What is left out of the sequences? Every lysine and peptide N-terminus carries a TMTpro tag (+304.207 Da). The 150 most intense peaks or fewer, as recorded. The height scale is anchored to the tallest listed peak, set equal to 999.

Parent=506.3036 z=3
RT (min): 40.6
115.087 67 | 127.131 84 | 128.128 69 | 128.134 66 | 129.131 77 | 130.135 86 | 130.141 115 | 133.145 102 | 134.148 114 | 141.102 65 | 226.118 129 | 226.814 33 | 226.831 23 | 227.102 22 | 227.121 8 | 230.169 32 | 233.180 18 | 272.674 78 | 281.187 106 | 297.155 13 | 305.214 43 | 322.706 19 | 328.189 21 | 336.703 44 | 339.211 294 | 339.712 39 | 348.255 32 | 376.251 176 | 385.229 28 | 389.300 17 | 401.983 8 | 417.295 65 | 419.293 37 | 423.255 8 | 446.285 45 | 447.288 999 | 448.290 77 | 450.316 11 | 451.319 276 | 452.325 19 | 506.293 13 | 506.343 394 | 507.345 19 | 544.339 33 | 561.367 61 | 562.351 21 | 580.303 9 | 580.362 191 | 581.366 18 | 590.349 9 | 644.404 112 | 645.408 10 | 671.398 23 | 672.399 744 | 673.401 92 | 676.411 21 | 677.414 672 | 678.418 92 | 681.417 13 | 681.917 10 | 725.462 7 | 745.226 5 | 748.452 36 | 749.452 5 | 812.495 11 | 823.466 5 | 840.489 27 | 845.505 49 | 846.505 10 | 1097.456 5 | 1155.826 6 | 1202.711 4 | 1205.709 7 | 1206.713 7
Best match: AAPQPAPEK
P(correct): 99%
Elemental formula: C56[13C]14H115N13[15N]4O19
Precursor error: -1.1 ppm
Bonds covered: 8 of 8
Organism: Bdellovibrio bacteriovorus
Residues the ladder does not order: none
Fragment assignments: 127.131 [tag reporter]; 128.128 [tag reporter]; 128.134 [tag reporter]; 129.131 [tag reporter]; 130.135 [tag reporter]; 130.141 [tag reporter]; 133.145 [tag reporter]; 134.148 [tag reporter]; 226.118 [int PQ]; 227.102 [int PE]; 297.155 [int APQ]; 305.214 [tag ion]; 339.211 [y3^2]; 339.712 [y3^2 M+1]; 348.255 [a1]; 376.251 [b1]; 419.293 [a2]; 423.255 [y5^2]; 447.288 [b2]; 448.290 [b2 M+1]; 451.319 [y1]; 452.325 [y1 M+1]; 544.339 [b3]; 562.351 [y2-18]; 580.362 [y2]; 581.366 [y2 M+1]; 644.404 [a4]; 645.408 [a4 M+1]; 672.399 [b4]; 673.401 [b4 M+1]; 677.414 [y3]; 678.418 [y3 M+1]; 748.452 [y4]; 749.452 [y4 M+1]; 812.495 [a6]; 823.466 [b6-17]; 840.489 [b6]; 845.505 [y5]; 846.505 [y5 M+1]

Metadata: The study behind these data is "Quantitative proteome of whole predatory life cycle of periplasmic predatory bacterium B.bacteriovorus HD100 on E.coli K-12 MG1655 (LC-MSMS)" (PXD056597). The biological source of the sample is Bdellovibrio bacteriovorus HD100. Conditions of this sample: strain: HD100 and K-12 MG1655; material: cell pellet; genotype: wild type; medium: Ca/HEPES buffer. Protease: trypsin. The measurements were made on Orbitrap Fusion Lumos.